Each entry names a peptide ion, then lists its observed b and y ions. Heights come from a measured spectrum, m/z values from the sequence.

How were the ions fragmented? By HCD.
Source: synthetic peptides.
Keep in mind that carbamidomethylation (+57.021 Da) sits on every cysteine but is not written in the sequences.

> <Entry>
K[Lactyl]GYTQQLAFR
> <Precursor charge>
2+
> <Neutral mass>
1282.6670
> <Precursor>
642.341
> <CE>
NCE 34
mz,relative abundance,annotation
175.119,999,y1
258.145,387,b2
322.187,36,y2
393.224,101,y3
421.208,111,b3
446.232,37,b7++
506.309,46,y4
762.426,59,y6
863.473,104,y7
1026.537,48,y8
1083.558,82,y9
$$$$

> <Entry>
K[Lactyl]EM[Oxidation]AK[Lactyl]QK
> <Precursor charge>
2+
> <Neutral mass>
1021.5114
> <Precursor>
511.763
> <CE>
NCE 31
mz,relative abundance,annotation
147.113,486,y1
275.171,312,y2
330.166,674,b2
347.184,42,y5++
374.681,51,b5++
411.705,28,y6++
475.287,329,y3
477.201,324,b3
546.325,523,y4
548.238,222,b4
693.360,999,y5
748.355,158,b5
822.403,574,y6
876.413,41,b6
$$$$

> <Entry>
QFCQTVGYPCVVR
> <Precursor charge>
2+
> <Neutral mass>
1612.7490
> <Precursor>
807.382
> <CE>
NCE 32
mz,relative abundance,annotation
175.119,355,y1
274.187,54,y2
276.134,154,b2
397.205,23,y6++
436.165,112,b3
564.224,11,b4
630.339,703,y5
669.818,39,y11++
793.403,113,y6
821.361,15,b7
850.424,999,y7
949.492,556,y8
984.424,43,b8
1050.540,307,y9
1081.477,7,b9
1178.599,130,y10
1338.629,183,y11
1439.645,12,b12
1485.698,11,y12
$$$$

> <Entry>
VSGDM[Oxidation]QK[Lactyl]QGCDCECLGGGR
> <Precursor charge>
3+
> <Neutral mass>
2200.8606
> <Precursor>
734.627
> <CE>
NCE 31
mz,relative abundance,annotation
175.119,322,y1
187.108,199,b2
232.140,122,y2
244.129,54,b3
289.162,257,y3
346.183,999,y4
359.156,45,b4
417.687,135,b7++
459.267,484,y5
481.716,11,b8++
506.192,26,b5
510.227,50,b9++
512.203,92,y9++
619.298,826,y6
634.250,164,b6
647.756,12,b11++
684.758,4,y12++
784.816,43,y13++
834.366,157,b7
962.425,139,b8
1019.446,70,b9
1023.398,190,y9
$$$$

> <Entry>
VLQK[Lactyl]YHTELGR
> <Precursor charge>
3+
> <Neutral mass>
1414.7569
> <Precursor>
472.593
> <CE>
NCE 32
mz,relative abundance,annotation
175.119,999,y1
213.160,287,b2
232.140,126,y2
345.224,217,y3
356.690,259,y6++
438.222,118,y7++
474.267,224,y4
538.280,532,y8++
541.334,38,b4
575.315,263,y5
602.309,369,y9++
658.852,368,y10++
704.398,9,b5
712.374,311,y6
875.437,410,y7
1075.553,65,y8
$$$$

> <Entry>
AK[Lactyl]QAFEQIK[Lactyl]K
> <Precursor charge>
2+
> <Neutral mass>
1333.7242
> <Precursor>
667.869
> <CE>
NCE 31
mz,relative abundance,annotation
147.113,405,y1
272.160,999,b2
347.229,432,y2
400.219,285,b3
438.217,71,b7++
460.313,171,y3
471.256,145,b4
494.759,5,b8++
532.293,44,y8++
618.325,53,b5
717.414,199,y5
747.367,18,b6
864.483,416,y6
875.426,30,b7
935.520,355,y7
988.510,6,b8
1063.578,361,y8
1188.626,24,b9
$$$$